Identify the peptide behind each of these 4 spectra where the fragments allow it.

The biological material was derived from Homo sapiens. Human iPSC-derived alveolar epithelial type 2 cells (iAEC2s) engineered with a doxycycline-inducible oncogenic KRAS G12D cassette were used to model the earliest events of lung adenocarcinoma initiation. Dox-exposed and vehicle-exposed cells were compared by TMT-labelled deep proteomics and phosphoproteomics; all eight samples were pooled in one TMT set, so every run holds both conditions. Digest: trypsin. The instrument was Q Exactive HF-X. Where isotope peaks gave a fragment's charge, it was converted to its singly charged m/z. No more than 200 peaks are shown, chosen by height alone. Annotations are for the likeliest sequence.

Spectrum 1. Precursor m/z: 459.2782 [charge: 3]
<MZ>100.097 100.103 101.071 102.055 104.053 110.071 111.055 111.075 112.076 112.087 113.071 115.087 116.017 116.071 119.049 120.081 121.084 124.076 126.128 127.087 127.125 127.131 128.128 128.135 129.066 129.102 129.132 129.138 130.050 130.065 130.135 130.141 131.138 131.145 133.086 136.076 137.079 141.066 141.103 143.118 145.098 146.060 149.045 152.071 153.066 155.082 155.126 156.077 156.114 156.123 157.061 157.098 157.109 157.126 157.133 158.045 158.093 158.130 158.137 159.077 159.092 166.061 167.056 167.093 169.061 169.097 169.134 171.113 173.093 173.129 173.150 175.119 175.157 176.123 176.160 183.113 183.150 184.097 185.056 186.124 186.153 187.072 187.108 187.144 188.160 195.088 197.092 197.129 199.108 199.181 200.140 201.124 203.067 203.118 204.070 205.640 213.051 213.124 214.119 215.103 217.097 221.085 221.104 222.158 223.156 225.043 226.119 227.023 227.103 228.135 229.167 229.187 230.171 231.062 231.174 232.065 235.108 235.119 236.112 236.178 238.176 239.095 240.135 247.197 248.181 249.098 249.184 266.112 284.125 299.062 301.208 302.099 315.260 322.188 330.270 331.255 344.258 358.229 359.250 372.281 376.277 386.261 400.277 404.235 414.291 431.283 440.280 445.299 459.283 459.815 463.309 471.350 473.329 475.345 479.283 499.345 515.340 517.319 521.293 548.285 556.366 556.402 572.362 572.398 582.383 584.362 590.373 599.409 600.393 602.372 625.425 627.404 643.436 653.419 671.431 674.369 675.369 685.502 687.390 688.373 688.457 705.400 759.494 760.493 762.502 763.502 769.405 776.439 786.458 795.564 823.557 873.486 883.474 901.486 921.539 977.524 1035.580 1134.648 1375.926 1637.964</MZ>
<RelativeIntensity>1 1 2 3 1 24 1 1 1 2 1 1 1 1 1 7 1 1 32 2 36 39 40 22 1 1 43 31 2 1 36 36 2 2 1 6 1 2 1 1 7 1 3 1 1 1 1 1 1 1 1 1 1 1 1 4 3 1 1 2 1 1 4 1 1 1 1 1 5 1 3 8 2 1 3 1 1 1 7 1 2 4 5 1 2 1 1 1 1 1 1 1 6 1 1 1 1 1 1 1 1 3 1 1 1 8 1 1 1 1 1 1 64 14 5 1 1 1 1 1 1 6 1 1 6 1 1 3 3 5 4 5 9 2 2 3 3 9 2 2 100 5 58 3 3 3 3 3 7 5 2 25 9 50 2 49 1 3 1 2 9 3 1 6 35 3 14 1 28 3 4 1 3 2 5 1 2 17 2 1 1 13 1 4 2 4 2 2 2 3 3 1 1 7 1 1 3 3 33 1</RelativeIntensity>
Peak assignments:
126.128 tag reporter
127.125 tag reporter
127.131 tag reporter
128.128 tag reporter
128.135 tag reporter
129.102 int. GV-CO
129.132 tag reporter
129.138 tag reporter
130.135 tag reporter
130.141 tag reporter
131.138 tag reporter
131.145 tag reporter
145.098 int. TA-CO
155.082 int. TA-H2O
157.098 int. GV
159.077 int. AN(deam)-CO
173.093 int. TA
173.129 int. VT-CO
183.113 int. VT-H2O
187.072 int. AN(deam)
187.108 int. DV-CO
201.124 int. VT
203.067 int. N(deam)D-CO
204.070 int. N(deam)D-CO 13C
215.103 int. DV
230.171 intact tag
231.062 int. N(deam)D
231.174 intact tag 13C
232.065 int. N(deam)D 13C
238.176 y2++
302.099 int. AN(deam)D
315.260 a1
359.250 y1-NH3
372.281 a2
376.277 y1
400.277 b2
459.283 precursor+++
471.350 a3
475.345 y2
499.345 b3
572.362 y3-H2O
572.398 a4
582.383 b4-H2O
590.373 y3
600.393 b4
643.436 a5
653.419 b5-H2O
671.431 b5
687.390 y4-H2O
688.373 y4-NH3
705.400 y4
776.439 y5
786.458 b6
873.486 a7
883.474 b7-H2O
901.486 b7
Interpretation: (tmt)-LGVTAN(deam)DVK(tmt)
Est. probability: 99%
Alternatives: none in contention
Elemental formula: C55[13C]8H108N12[15N]2O19; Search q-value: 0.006

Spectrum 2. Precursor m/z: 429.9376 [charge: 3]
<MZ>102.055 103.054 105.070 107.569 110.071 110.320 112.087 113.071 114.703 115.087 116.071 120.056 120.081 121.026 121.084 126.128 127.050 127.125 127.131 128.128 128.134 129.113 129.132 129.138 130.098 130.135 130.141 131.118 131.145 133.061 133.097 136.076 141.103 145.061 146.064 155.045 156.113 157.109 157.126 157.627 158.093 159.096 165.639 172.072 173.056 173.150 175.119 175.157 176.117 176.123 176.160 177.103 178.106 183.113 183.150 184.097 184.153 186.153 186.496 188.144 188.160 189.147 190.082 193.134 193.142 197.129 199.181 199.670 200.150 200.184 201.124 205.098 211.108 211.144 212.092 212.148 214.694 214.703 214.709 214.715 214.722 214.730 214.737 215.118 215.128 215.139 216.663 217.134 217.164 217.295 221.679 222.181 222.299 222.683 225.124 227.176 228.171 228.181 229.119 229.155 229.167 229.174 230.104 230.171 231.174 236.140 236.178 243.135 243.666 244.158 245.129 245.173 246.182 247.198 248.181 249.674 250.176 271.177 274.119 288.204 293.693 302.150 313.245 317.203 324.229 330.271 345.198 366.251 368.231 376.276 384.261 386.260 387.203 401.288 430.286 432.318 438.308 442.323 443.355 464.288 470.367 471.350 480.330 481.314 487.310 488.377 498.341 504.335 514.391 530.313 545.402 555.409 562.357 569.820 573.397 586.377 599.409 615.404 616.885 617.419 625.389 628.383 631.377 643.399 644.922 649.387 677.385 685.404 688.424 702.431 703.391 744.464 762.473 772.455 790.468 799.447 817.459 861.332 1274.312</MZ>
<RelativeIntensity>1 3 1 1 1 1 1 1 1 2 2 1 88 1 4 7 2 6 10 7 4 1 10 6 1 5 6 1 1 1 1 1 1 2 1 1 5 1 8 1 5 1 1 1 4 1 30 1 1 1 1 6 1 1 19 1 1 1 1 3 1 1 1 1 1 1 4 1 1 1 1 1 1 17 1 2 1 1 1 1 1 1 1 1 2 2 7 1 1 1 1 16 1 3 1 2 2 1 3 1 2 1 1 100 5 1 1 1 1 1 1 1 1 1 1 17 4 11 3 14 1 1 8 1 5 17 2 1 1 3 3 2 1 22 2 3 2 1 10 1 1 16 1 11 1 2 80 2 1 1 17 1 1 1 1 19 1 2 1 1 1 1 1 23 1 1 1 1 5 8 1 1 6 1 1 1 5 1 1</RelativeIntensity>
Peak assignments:
112.087 immonium R-NH3
120.081 immonium F
121.084 immonium F 13C
126.128 tag reporter
127.125 tag reporter
127.131 tag reporter
128.128 tag reporter
128.134 tag reporter
129.113 immonium R
129.132 tag reporter
129.138 tag reporter
130.135 tag reporter
130.141 tag reporter
131.145 tag reporter
145.061 int. DG-CO
146.064 int. DG-CO 13C
157.109 y1-H2O
158.093 y1-NH3
159.096 y1-NH3 13C
173.056 int. DG
175.119 y1
176.123 y1 13C
177.103 int. GF-CO
178.106 int. GF-CO 13C
183.150 int. PL-CO
184.153 int. PL-CO 13C
201.124 int. LD-CO
205.098 int. GF
211.144 int. PL
212.148 int. PL 13C
217.134 int. FP-CO
227.176 b2-H2O++
229.119 int. LD
230.171 intact tag
231.174 intact tag 13C
236.178 b2++
245.129 int. FP
249.674 y4++
250.176 y4++ 13C
271.177 y2-NH3
288.204 y2
293.693 b3++
302.150 int. GFP
324.229 int. PLL
330.271 a1
384.261 y3-NH3
401.288 y3
443.355 a2
471.350 b2
480.330 y4-H2O
481.314 y4-NH3
498.341 y4
586.377 b3
615.404 a4
625.389 b4-H2O
628.383 y5-NH3
643.399 b4
685.404 y6-NH3
702.431 y6
762.473 a5
772.455 b5-H2O
790.468 b5
799.447 y7-H2O
817.459 y7
Interpretation: K(tmt)LDGFPLLR
Est. probability: 90%
Alternatives: (tmt)-KLDGFPLLR (5%)
Same sequence; the site is what is uncertain.
Elemental formula: C58[13C]4H103N14[15N]O14; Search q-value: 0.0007

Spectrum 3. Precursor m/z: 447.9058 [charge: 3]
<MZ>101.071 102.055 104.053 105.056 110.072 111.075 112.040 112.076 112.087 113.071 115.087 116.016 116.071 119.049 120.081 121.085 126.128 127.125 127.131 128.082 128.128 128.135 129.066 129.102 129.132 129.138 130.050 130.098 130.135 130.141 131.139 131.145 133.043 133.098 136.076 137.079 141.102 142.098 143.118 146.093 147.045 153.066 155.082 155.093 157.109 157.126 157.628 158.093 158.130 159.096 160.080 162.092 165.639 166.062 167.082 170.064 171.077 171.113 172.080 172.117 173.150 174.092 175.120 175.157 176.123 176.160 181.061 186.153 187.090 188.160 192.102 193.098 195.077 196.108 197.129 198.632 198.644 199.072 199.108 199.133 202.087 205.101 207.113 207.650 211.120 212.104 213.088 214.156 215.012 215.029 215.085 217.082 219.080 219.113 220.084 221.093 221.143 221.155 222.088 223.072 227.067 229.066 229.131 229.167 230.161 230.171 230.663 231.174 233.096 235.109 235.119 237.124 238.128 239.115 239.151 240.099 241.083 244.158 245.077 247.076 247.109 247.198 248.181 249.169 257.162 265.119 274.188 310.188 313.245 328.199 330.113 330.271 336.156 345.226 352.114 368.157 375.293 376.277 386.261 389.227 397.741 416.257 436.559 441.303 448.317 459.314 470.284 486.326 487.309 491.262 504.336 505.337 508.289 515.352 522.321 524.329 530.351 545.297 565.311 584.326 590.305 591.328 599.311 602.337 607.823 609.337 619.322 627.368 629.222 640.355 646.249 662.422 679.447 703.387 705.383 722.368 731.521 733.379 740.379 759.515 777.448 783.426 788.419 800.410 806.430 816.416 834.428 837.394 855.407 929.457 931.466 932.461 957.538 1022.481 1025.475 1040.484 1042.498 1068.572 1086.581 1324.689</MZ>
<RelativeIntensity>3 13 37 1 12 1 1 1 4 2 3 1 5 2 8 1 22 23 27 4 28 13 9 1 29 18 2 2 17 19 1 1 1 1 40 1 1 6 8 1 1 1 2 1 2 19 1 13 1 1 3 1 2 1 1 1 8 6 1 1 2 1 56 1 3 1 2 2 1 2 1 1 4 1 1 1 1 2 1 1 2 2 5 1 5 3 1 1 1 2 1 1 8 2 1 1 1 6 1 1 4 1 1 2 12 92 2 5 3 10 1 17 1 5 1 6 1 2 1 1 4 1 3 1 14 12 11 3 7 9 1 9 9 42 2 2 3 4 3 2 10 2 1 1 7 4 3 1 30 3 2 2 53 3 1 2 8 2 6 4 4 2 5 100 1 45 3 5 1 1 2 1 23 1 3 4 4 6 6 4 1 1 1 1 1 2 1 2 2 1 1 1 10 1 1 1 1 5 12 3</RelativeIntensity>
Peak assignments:
102.055 immonium E
104.053 immonium M
105.056 immonium M 13C
112.087 immonium R-NH3
126.128 tag reporter
127.125 tag reporter
127.131 tag reporter
128.128 tag reporter
128.135 tag reporter
129.132 tag reporter
129.138 tag reporter
130.135 tag reporter
130.141 tag reporter
131.139 tag reporter
131.145 tag reporter
136.076 immonium Y
137.079 immonium Y 13C
143.118 int. AV-CO
157.109 y1-H2O
158.093 y1-NH3
159.096 y1-NH3 13C
171.113 int. AV
172.117 int. AV 13C
175.120 y1
176.123 y1 13C
205.101 int. MT-CO
207.113 int. YA-CO
215.085 int. MT-H2O
217.082 int. ED-CO
219.080 int. DM-CO
220.084 int. DM-CO 13C
227.067 int. ED-H2O
230.171 intact tag
231.174 intact tag 13C
233.096 int. MT
235.109 int. YA
237.124 int. TY-CO
238.128 int. TY-CO 13C
244.158 b2++
245.077 int. ED
247.076 int. DM
247.109 int. TY-H2O
257.162 y2-NH3
265.119 int. TY
274.188 y2
328.199 y3-NH3
330.271 a1
336.156 int. TYA
345.226 y3
459.314 a2
470.284 b2-NH3
487.309 b2
491.262 y4-NH3
508.289 y4
584.326 b3-H2O
591.328 y5-H2O
602.337 b3
609.337 y5
705.383 a4
722.368 y6-H2O
733.379 b4
740.379 y6
806.430 a5
816.416 b5-H2O
834.428 b5
837.394 y7-H2O
855.407 y7
Interpretation: K(tmt)EDMTYAVR
Est. probability: 70%
Alternatives: (tmt)-KEDMTYAVR (30%)
Same sequence; the site is what is uncertain.

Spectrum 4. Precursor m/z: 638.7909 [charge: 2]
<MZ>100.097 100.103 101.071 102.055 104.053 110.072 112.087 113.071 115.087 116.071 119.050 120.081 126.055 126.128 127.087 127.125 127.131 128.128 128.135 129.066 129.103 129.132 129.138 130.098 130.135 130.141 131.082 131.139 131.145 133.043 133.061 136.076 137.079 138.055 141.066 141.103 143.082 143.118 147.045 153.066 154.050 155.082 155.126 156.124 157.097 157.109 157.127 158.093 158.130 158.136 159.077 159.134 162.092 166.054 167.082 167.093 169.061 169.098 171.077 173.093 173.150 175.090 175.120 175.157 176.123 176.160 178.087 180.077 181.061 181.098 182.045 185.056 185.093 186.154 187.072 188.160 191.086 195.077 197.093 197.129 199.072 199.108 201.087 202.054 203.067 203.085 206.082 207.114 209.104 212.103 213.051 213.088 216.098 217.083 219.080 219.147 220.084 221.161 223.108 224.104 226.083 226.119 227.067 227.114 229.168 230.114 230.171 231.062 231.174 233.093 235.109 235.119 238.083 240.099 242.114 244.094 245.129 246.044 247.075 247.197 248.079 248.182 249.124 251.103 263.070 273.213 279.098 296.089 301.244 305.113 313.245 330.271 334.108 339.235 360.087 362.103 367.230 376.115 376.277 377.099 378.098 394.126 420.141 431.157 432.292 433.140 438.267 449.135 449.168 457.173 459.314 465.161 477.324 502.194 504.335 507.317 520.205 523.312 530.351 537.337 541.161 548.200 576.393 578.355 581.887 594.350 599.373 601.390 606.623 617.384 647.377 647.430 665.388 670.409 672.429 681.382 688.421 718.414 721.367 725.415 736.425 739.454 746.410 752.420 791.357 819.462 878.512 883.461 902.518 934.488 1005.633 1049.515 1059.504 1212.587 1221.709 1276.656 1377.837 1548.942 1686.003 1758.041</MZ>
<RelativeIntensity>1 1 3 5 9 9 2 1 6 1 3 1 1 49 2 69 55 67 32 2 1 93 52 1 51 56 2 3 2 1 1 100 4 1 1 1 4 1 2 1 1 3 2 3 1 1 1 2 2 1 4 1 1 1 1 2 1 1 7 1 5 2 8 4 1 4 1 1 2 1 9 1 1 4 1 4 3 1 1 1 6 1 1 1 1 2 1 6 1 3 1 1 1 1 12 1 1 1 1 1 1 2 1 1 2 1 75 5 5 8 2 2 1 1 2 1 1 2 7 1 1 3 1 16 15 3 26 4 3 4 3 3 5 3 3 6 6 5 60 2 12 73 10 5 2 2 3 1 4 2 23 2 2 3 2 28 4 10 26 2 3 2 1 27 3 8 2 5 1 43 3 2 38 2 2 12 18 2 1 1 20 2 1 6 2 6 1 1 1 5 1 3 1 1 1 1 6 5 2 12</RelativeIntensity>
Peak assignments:
104.053 immonium M
126.128 tag reporter
127.125 tag reporter
127.131 tag reporter
128.128 tag reporter
128.135 tag reporter
129.132 tag reporter
129.138 tag reporter
130.135 tag reporter
130.141 tag reporter
131.082 int. AS-CO
131.139 tag reporter
131.145 tag reporter
136.076 immonium Y
137.079 immonium Y 13C
141.066 int. AS-H2O
159.077 int. AS
175.090 int. AM-CO
191.086 int. M(ox)A-CO
203.067 int. DD-CO
203.085 int. AM
212.103 int. ASA-H2O
219.080 int. M(ox)A
220.084 int. M(ox)A 13C
230.114 int. ASA
230.171 intact tag
231.062 int. DD
231.174 intact tag 13C
251.103 a2
263.070 int. DM(ox)
279.098 b2
334.108 int. DM(ox)A
376.115 b3-H2O
376.277 y1
378.098 int. DDM(ox)
394.126 b3
449.135 int. DDM(ox)A
507.317 y2
541.161 b4
548.200 b5-CH4SO
578.355 y3
647.377 y4-H2O
665.388 y4
718.414 y5-H2O
736.425 y5
819.462 y6-CH4SO
883.461 y6
934.488 y7-CH4SO
1049.515 y8-CH4SO
Interpretation: YDDM(ox)ASAMK(tmt)
Est. probability: 99%
Alternatives: none in contention
Elemental formula: C50[13C]4H86N11[15N]O19S2; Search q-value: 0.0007